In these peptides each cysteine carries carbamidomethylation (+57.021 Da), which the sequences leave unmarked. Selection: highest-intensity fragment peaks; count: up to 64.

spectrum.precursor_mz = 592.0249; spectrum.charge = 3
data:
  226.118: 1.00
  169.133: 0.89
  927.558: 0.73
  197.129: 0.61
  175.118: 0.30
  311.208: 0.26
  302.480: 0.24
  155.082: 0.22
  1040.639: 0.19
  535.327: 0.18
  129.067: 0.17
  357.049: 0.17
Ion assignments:
- y1+ +R, 175.118
- y8+, 927.558
- y9+ +L, 1040.639
- b2+ +AG, 129.067
- int. GAP, 226.118
- int. PGALPV, 535.327
Interpretation: AGAPGALPVLPVVDTIKR (tentative)
Precursor neutral mass: 1773.053 Da

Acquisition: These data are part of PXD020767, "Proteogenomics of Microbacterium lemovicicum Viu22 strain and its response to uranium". Origin (species): Microbacterium sp. LEw-1055. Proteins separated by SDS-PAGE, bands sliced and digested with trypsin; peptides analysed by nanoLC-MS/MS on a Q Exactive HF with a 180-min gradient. The sample: strain: Viu22. Protease used: trypsin. Acquisition instrument: Q Exactive HF.